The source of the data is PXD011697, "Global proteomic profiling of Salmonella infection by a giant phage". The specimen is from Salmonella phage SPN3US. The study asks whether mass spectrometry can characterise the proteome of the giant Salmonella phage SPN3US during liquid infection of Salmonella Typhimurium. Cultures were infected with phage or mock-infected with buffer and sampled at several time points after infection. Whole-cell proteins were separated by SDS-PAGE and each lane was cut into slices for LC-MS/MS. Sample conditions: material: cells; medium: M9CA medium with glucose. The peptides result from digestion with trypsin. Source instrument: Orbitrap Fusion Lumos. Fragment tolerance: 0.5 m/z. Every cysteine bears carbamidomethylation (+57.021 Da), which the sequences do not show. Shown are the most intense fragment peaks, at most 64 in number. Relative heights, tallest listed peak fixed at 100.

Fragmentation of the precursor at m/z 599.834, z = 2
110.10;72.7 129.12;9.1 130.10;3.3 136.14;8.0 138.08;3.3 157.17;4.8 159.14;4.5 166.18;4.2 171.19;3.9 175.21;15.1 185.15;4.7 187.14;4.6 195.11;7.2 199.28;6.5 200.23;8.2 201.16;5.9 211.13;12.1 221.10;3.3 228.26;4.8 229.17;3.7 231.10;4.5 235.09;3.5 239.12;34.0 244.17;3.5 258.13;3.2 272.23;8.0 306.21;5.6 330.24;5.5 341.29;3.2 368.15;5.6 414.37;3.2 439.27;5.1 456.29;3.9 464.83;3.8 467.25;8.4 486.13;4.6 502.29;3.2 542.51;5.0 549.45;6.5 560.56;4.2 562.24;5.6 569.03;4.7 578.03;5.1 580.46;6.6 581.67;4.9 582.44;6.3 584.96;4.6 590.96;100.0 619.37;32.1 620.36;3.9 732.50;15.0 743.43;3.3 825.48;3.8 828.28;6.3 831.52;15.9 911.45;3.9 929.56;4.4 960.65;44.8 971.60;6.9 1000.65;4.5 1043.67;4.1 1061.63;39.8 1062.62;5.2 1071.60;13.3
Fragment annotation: 175.21 y1; 619.37 y5; 732.50 y6; 831.52 y7; 960.65 y8; 1061.63 y9; 239.12 b2; 368.15 b3; 467.25 b4; 580.46 b5; 157.17 y1-H2O; 228.26 y2-H2O; 1043.67 y9-H2O; 221.10 b2-H2O; 562.24 b5-H2O; 211.13 a2; 439.27 a4; 590.96 prec-H2O++; 136.14 imm Y; 620.36 y5 iso1; 1062.62 y9 iso1
Sequences that fit:
#1 HTEVLPLYAR: high
Chemical formula: C55H87N15O15
Monoisotopic mass: 1197.6506 Da
Bonds covered: 6 of 9
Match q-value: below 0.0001
Observed mass: 1197.653 Da
Order not shown by the fragments: P6-A9